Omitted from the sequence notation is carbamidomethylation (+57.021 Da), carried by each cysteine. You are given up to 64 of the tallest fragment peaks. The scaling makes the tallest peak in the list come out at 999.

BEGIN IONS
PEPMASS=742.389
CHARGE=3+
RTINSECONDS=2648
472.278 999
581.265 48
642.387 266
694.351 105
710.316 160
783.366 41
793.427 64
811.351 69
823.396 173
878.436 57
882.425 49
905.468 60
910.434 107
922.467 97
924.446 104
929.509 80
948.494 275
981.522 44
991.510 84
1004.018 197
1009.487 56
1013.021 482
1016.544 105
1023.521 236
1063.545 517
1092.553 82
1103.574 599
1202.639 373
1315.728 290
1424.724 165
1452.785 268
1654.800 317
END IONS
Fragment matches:
  472.278 y4
  1103.574 y10
  1063.545 y19++
  1013.021 y18++
  1202.639 y11
  1315.728 y12
  948.494 y17++
  1452.785 y13
  642.387 y6
  1023.521 b9
  1004.018 y18-H2O++
  910.434 b8
  1016.544 y9
  929.509 y8
Top hit: VTESDIQHIVSSWTGIPVEK, 99%
Chemical formula: C99H157N25O33
Monoisotopic mass: 2224.1376 Da
Bonds covered: 11 of 19
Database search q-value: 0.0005
Protein match: Chaperone protein ClpC1, chloroplastic (CLPC1, Q9FI56)
Position in protein: 571-590
Species: Arabidopsis thaliana
Observed mass: 2224.145 Da
Termini: one end was not made by the enzyme
Residues whose order the peaks leave open: S4-Q7, W13-T14, G15-I16, P17-K20

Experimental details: Species sampled: Arabidopsis thaliana. Strep-Tactin XT affinity purification, SDS-PAGE, 6 gel slices per lane, in-gel trypsin digestion, nanoLC C18 100 min gradient, Q Exactive data-dependent MS/MS. Conditions of this sample: material: rosette leaf, StrepTactin affinity eluate. The peptides result from digestion with trypsin. The instrument in this experiment was Q Exactive.